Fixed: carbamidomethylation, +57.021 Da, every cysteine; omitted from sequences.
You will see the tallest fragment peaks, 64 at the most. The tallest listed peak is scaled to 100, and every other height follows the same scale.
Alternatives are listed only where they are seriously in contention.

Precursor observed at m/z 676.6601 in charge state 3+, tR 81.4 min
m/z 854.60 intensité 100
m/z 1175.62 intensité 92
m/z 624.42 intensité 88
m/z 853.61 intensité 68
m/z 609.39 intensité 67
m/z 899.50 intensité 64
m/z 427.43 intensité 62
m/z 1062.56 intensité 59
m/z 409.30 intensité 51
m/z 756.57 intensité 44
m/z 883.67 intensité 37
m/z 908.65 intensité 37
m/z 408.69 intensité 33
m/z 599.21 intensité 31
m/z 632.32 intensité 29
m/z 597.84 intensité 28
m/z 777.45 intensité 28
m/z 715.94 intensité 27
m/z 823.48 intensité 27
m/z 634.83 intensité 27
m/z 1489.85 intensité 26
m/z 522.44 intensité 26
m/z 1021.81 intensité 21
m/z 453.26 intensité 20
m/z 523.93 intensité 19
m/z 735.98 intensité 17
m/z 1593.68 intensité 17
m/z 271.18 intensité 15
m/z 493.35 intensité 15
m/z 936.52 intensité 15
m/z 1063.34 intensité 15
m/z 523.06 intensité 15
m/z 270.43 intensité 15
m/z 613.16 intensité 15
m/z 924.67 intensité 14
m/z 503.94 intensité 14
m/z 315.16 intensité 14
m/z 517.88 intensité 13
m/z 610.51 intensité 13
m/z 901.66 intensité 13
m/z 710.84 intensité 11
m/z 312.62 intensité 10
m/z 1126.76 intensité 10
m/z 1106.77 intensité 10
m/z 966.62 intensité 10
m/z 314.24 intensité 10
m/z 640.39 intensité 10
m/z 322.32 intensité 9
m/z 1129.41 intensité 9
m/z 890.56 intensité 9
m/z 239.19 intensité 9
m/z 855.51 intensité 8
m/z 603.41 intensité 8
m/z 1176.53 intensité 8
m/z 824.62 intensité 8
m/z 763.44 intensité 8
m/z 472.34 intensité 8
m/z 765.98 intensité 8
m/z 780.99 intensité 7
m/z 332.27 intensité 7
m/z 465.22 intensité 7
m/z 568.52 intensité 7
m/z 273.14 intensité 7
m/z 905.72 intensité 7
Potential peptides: unidentified
Neutral mass: 2026.958 Da

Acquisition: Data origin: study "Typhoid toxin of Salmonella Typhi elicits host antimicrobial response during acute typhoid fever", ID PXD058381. In terms of species, the sample is from Homo sapiens. Peptides were produced with trypsin as the protease. Spectra from LTQ Orbitrap Elite, fragmentation method CID. Expect fragment mass errors of up to 0.5 m/z.